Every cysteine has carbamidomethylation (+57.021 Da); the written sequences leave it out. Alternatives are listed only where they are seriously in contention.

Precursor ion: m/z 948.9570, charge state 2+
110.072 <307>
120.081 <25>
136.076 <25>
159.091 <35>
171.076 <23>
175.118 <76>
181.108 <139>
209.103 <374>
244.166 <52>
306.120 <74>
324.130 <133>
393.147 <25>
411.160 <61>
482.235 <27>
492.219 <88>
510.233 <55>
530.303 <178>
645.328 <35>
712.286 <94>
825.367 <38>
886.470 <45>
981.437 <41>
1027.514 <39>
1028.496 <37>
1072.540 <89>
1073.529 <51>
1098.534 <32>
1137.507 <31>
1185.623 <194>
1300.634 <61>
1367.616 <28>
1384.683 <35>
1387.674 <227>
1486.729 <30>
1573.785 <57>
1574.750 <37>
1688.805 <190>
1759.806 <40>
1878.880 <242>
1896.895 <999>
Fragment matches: 175.118 y1 +R, 530.303 y4 +NLQ, 645.328 y5 +D, 886.470 y7 +QI, 1072.540 y9 +GE, 1185.623 y10 +L, 1300.634 y11 +D, 1387.674 y12 +S, 1486.729 y13 +V, 1573.785 y14 +S, 1688.805 y15 +D, 209.103 b2 +HA, 324.130 b3 +D, 411.160 b4 +S, 510.233 b5 +V, 712.286 b7 +SD, 825.367 b8 +L, 1367.616 b13, 306.120 b3-18, 393.147 b4-18, 492.219 b5-18, 181.108 a2, 482.235 a5, 1896.895 prec, 110.072 imm H
Best candidate: HADSVSDLGEQIDNLQR (prob. 99%)
Modified residues: none; Formula: C77H125N25O31; Calculated mass: 1895.8973 Da; Error: +1.1 ppm; Matched intensity: 83%; Cleavages seen: 11 of 16; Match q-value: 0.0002; Neutral mass: 1895.899 Da

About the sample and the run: The biological material was derived from Danio rerio. Experimental condition: material: larval heads. The peptides result from digestion with trypsin. Instrument used: Q Exactive. Charge deconvolution was applied to those fragments whose charge was readable.